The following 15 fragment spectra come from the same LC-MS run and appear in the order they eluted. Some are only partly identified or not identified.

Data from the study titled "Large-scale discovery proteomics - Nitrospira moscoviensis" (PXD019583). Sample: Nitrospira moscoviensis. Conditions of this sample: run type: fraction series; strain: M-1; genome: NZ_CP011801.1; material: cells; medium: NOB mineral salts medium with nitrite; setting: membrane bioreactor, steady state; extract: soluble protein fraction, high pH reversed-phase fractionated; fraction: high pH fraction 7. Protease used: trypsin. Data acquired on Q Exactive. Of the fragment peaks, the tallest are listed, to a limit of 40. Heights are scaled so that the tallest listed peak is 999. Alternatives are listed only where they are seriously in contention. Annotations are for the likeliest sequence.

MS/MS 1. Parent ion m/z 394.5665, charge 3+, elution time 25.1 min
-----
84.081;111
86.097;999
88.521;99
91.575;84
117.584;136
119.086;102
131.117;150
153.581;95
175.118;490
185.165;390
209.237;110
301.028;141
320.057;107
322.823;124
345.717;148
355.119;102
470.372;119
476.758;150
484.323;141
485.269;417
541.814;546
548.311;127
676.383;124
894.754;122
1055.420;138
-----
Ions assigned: 175.118 = y1, 485.269 = y7²⁺, 541.814 = y8²⁺, 548.311 = y4-NH3, 476.758 = y7-NH3²⁺, 185.165 = a2, 86.097 = imm. L/I
Candidates, best first:
- VLQYLRPHR [very likely]
Molecular formula: C54H88N18O12
Share of listed intensity explained: 59%
Neutral mass: 1180.678 Da

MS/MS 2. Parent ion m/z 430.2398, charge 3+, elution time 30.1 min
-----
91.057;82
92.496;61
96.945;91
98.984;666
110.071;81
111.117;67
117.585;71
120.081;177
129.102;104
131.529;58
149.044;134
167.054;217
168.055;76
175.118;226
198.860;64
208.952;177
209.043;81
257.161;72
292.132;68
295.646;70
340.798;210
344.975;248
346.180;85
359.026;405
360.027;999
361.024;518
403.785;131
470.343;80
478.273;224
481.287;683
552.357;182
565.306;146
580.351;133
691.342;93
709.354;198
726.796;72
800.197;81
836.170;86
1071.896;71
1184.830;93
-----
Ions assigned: 175.118 = y1, 478.273 = y4, 565.306 = y5, 709.354 = y7, 481.287 = b5, 580.351 = b6, 257.161 = y2-NH3, 691.342 = y7-H2O, 346.180 = y7-H2O²⁺, 120.081 = b2-NH3²⁺, 552.357 = a6
Candidates, best first:
- RVPAGVGSSGFVR [very likely]
Molecular formula: C56H93N19O16
Share of listed intensity explained: 30%
Neutral mass: 1287.698 Da

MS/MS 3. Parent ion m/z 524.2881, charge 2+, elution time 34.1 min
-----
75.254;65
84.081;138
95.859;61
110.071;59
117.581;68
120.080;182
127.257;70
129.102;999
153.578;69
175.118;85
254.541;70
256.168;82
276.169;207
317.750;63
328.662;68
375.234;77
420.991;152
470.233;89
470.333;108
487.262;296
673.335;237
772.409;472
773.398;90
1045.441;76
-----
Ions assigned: 175.118 = y1, 487.262 = y4, 673.335 = y5, 772.409 = y6, 276.169 = b2, 375.234 = b3, 470.233 = y4-NH3, 328.662 = y5-NH3²⁺, 84.081 = imm. K-NH3, 120.080 = imm. F
Candidates, best first:
- FKVWPTNR [near certain]
Molecular formula: C50H74N14O11
Share of listed intensity explained: 48%
Neutral mass: 1046.562 Da

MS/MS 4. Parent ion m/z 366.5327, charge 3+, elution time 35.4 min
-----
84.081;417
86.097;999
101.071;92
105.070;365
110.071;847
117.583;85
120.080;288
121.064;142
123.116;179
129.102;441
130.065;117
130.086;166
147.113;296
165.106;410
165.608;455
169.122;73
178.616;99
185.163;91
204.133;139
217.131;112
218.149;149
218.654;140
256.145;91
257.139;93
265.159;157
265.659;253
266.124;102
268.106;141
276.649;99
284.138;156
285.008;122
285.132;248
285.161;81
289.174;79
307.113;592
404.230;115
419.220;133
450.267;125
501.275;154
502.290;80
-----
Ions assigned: 147.113 = y1, 218.149 = y2, 404.230 = y3, 501.275 = y4, 419.220 = y7²⁺, 129.102 = y1-H2O, 130.086 = y1-NH3, 84.081 = imm. K-NH3, 86.097 = imm. L/I, 101.071 = imm. Q, 110.071 = imm. H, 120.080 = imm. F
Candidates, best first:
- LFHQAPWAK [near certain]
Molecular formula: C54H76N14O11
Share of listed intensity explained: 46%
Neutral mass: 1096.576 Da

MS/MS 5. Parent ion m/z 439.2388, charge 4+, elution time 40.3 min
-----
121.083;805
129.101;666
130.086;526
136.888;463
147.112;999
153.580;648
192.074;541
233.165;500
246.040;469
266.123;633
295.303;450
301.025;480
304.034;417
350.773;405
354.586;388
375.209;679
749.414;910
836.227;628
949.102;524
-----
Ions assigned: 147.112 = y1, 749.414 = y7, 375.209 = y7²⁺, 129.101 = y1-H2O, 130.086 = y1-NH3
Candidates, best first:
- FAAHQLVTHPTGTFVK [toss-up]
Neutral mass: 1752.926 Da

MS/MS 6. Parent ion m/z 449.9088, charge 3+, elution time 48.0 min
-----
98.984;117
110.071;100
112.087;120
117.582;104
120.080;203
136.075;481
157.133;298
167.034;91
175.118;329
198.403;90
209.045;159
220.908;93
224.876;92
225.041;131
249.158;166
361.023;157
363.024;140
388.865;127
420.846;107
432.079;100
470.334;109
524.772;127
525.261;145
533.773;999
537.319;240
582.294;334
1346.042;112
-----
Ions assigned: 175.118 = y1, 533.773 = y8²⁺, 582.294 = y9²⁺, 524.772 = y8-H2O²⁺, 525.261 = y8-NH3²⁺, 157.133 = a2, 112.087 = imm. R-NH3, 120.080 = imm. F
Candidates, best first:
- LAPPSFFRQER [very likely]
Molecular formula: C62H94N18O16
Share of listed intensity explained: 48%
Neutral mass: 1346.705 Da

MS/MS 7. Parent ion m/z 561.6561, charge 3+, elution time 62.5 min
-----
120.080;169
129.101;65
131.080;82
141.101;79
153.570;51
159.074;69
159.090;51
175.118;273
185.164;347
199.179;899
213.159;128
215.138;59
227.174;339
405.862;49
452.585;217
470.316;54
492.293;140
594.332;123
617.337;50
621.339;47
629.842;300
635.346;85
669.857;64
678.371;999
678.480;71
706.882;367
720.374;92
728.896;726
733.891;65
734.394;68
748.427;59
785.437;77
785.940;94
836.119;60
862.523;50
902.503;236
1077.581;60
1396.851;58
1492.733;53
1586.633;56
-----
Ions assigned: 175.118 = y1, 492.293 = y4, 621.339 = y5, 902.503 = y8, 594.332 = y10²⁺, 629.842 = y11²⁺, 678.371 = y12²⁺, 452.585 = y12³⁺, 728.896 = y13²⁺, 785.437 = y14²⁺, 227.174 = b2, 669.857 = y12-NH3²⁺, 720.374 = y13-NH3²⁺, 199.179 = a2, 215.138 = int(IT), 120.080 = imm. F, 785.940 = y14²⁺+i
Candidates, best first:
- IITPAERPALEAFVR [near certain]
Molecular formula: C77H127N21O21
Share of listed intensity explained: 70%
Neutral mass: 1681.946 Da

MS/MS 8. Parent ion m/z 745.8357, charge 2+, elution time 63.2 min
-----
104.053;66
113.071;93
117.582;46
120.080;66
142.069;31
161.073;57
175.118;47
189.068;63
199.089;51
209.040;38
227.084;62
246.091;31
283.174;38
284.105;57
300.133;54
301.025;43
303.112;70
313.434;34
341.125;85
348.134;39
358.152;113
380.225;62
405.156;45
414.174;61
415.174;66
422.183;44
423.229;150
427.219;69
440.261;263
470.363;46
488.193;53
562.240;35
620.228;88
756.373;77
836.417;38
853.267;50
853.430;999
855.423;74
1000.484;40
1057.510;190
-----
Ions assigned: 175.118 = y1, 440.261 = y4, 756.373 = y7, 853.430 = y8, 427.219 = y8²⁺, 1000.484 = y9, 1057.510 = y10, 189.068 = b2, 246.091 = b3, 303.112 = b4, 423.229 = y4-NH3, 836.417 = y8-NH3, 620.228 = b7-H2O, 161.073 = a2, 104.053 = imm. M, 120.080 = imm. F
Candidates, best first:
- GMGGMGFPGMQPPAR [near certain]
Molecular formula: C63H99N19O17S3
Share of listed intensity explained: 64%
Neutral mass: 1489.657 Da

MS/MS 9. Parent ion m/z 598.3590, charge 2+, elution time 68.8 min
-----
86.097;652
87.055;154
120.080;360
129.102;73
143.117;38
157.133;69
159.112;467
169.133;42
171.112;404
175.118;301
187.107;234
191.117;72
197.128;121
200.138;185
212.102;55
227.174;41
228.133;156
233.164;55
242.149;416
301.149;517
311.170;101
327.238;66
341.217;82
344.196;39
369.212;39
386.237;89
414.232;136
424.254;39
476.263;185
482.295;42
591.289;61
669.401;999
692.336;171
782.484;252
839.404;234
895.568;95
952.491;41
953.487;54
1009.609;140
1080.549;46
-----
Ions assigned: 175.118 = y1, 669.401 = y6, 782.484 = y7, 895.568 = y8, 1009.609 = y9, 187.107 = b2, 301.149 = b3, 414.232 = b4, 159.112 = a2, 386.237 = a4, 200.138 = int(NL-CO), 212.102 = int(PN), 227.174 = int(LL), 228.133 = int(NL), 311.170 = int(PNV), 341.217 = int(NLL), 424.254 = int(LPNV), 86.097 = imm. L/I, 87.055 = imm. N
Candidates, best first:
- SVNLLPNVLAR [near certain]
Molecular formula: C53H94N16O15
Share of listed intensity explained: 64%
Neutral mass: 1194.703 Da
Apparently also in the isolation window: LGALFTDAMVR (2+), giving 171.112 = b2, 242.149 = b3, 476.263 = y4, 591.289 = y5, 692.336 = y6, 839.404 = y7, 952.491 = y8, 1080.549 = y10

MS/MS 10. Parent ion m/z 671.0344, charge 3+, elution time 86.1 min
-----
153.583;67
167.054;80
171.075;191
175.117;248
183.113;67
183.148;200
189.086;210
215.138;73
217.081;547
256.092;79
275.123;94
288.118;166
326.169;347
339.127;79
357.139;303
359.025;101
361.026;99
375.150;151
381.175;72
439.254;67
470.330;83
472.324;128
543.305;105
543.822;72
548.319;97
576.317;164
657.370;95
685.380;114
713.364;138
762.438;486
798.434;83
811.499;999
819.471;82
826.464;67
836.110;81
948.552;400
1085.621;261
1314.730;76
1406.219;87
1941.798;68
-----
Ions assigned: 175.117 = y1, 472.324 = y4, 811.499 = y7, 948.552 = y8, 1085.621 = y9, 543.305 = y9²⁺, 657.370 = y11²⁺, 762.438 = y13²⁺, 217.081 = b2, 288.118 = b3, 375.150 = b4, 357.139 = b4-H2O, 189.086 = a2, 275.123 = int(HH), 326.169 = int(PID), 439.254 = int(LPID), 576.317 = int(PIDLH)
Candidates, best first:
- TDASLPIDLHHPLEALLR [near certain]
Molecular formula: C90H147N25O27
Share of listed intensity explained: 69%
Neutral mass: 2010.081 Da

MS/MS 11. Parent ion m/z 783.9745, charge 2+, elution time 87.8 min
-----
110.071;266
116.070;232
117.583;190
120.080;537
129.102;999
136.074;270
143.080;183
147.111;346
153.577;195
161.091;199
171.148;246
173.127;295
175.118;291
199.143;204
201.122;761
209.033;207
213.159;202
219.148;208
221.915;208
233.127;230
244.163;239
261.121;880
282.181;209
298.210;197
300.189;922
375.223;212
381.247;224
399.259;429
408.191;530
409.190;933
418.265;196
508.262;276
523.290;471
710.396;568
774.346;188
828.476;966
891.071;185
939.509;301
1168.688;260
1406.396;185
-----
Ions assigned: 147.111 = y1, 418.265 = y4, 828.476 = y8, 1168.688 = y11, 201.122 = b2, 300.189 = b3, 399.259 = b4, 129.102 = y1-H2O, 939.509 = y9-NH3, 282.181 = b3-H2O, 381.247 = b4-H2O, 173.127 = a2, 298.210 = int(VVV)
Candidates, best first:
- SLVVVLQPLAESALK [very likely]
Molecular formula: C72H127N17O21
Share of listed intensity explained: 42%
Neutral mass: 1565.934 Da

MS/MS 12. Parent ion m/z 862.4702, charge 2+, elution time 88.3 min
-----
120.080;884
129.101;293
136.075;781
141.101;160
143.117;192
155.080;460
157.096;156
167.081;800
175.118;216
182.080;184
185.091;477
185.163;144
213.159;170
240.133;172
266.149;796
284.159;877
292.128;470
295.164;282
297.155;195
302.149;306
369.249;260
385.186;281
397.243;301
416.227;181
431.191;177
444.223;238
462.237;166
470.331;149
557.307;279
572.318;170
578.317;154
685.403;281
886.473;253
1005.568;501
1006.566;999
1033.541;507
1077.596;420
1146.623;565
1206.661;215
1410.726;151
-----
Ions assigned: 182.080 = y1, 295.164 = y2, 578.317 = y5, 462.237 = b4, 886.473 = b9, 1033.541 = b10, 1146.623 = b11, 444.223 = b4-H2O, 572.318 = b5-H2O, 143.117 = a2, 266.149 = int(PSV-H2O), 284.159 = int(PSV), 297.155 = int(PAGA), 397.243 = int(LPSV), 557.307 = int(PAGAFL), 120.080 = imm. F, 136.075 = imm. Y
Candidates, best first:
- GLYQKPAGAFLPSVLY [very likely]
Molecular formula: C84H126N18O21
Share of listed intensity explained: 48%
Neutral mass: 1722.926 Da

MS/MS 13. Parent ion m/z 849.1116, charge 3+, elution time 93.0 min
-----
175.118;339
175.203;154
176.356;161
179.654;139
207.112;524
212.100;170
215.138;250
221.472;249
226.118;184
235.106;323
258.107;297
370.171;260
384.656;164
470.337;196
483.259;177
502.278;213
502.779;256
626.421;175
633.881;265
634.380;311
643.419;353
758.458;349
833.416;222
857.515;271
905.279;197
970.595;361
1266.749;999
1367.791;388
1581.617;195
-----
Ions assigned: 175.118 = y1, 643.419 = y6, 758.458 = y7, 857.515 = y8, 970.595 = y9, 1266.749 = y12, 633.881 = y12²⁺, 1367.791 = y13, 235.106 = b2, 207.112 = a2, 215.138 = int(TI), 226.118 = int(PQ), 258.107 = int(EQ), 634.380 = y12²⁺+i
Candidates, best first:
- SFEQWTGAGTITPQALVDAGLVKR [very likely]
Molecular formula: C114H181N31O35
Share of listed intensity explained: 64%
Neutral mass: 2544.313 Da

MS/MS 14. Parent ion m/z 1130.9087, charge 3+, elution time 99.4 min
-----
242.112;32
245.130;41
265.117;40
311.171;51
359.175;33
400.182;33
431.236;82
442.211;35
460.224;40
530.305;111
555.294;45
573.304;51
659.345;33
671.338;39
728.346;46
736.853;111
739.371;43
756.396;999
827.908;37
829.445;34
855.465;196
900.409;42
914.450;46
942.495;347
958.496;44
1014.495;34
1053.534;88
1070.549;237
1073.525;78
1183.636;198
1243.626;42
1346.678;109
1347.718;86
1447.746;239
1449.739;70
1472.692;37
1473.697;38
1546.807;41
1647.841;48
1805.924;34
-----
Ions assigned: 431.236 = y4, 530.305 = y5, 659.345 = y6, 756.396 = y7, 855.465 = y8, 942.495 = y9, 1070.549 = y10, 1183.636 = y11, 1447.746 = y13, 1546.807 = y14, 1647.841 = y15, 1805.924 = y17, 245.130 = b2, 359.175 = b3, 460.224 = b4, 573.304 = b5, 829.445 = b7, 958.496 = b8, 1073.525 = b9, 1243.626 = b11, 1472.692 = b13, 736.853 = b13²⁺, 739.371 = y7-NH3, 1053.534 = y10-NH3, 442.211 = b4-H2O, 555.294 = b5-H2O, 728.346 = b13-NH3²⁺, 827.908 = b15-H2O²⁺, 914.450 = b17-NH3²⁺, 1014.495 = b19-NH3²⁺, 265.117 = int(TY), 400.182 = int(DGLN), 1473.697 = b13+i
Candidates, best first:
- LMNTLKQEDGLNDLSATVTYLQSVPEVNAAR [near certain]
Molecular formula: C145H240N40O51S
Share of listed intensity explained: 89%
Neutral mass: 3389.704 Da

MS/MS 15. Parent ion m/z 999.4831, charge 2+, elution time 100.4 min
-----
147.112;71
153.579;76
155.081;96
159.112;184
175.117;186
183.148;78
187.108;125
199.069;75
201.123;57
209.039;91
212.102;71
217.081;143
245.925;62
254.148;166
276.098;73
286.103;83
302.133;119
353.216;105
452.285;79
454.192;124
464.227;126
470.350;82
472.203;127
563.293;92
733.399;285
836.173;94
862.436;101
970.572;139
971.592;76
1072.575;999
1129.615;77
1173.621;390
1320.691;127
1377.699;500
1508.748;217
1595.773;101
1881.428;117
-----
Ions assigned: 175.117 = y1, 464.227 = y4, 563.293 = y5, 733.399 = y7, 862.436 = y8, 1072.575 = y10, 1173.621 = y11, 1320.691 = y12, 1377.699 = y13, 1508.748 = y14, 1595.773 = y15, 187.108 = b2, 302.133 = b3, 472.203 = b5-H2O, 159.112 = a2, 199.069 = int(DT-H2O), 217.081 = int(DT), 276.098 = int(SMG)
Candidates, best first:
- SVDTSMGFTPLEGLVMGTR [near certain]
Molecular formula: C85H140N22O29S2
Share of listed intensity explained: 69%
Neutral mass: 1996.952 Da